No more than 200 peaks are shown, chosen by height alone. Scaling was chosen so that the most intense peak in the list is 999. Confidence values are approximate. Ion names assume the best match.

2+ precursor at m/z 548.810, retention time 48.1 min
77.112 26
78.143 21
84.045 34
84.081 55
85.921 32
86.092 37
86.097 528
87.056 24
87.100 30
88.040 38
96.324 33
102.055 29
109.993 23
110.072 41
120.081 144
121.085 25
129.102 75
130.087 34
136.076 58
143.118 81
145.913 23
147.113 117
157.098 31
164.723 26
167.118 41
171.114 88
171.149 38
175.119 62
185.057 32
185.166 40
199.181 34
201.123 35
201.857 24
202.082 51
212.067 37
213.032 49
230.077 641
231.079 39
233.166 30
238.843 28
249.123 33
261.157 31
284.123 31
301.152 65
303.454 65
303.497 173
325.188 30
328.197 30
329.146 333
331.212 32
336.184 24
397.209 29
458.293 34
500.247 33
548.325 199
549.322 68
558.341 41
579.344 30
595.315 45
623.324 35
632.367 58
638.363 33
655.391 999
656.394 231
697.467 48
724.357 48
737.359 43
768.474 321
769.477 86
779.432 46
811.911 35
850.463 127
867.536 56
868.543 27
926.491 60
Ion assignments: y1 +R at 175.119; y3 +GV at 331.212; y5 +NL at 558.341; y6 +P at 655.391; y6^2+ at 328.197; y7 +L at 768.474; y8 +V at 867.536; b2 +DN at 230.077; b3 +V at 329.146; y6-NH3 at 638.363; b2-H2O at 212.067; a1 at 88.040; a2 at 202.082; a3 at 301.152; GV-CO internal at 129.102; LG-CO internal at 143.118; GV internal at 157.098; LG internal at 171.114; LPN internal at 325.188; imm(L/I) at 86.097; imm(N) at 87.056; imm(L/I) 13C at 87.100; b2 13C at 231.079; y6 13C at 656.394; y7 13C at 769.477; y8 13C at 868.543
Sequence: DNVLPNLGVR
Probability correct: 0.99
Other possibilities: none found
Modified residues: none
Molecular formula: C47H81N15O15
Theoretical neutral mass: 1095.6037 Da
Explained intensity: 62%
Protein: Cysteine--tRNA ligase, cytoplasmic (CysRS, Q7KN90)
Species: Drosophila melanogaster
Observed mass: 1095.605 Da
Order not shown by the fragments: D1-N2, N6-L7, G8-V9

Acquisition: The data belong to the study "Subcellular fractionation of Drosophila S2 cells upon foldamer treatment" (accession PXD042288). The sample under study is from Drosophila melanogaster. Conditions of this sample: material: cultured cells; medium: Schneider's Drosophila medium; time: 48 h. The peptides come from proteins digested with trypsin. Peptides were fragmented with HCD and the spectra were recorded on Q Exactive HF.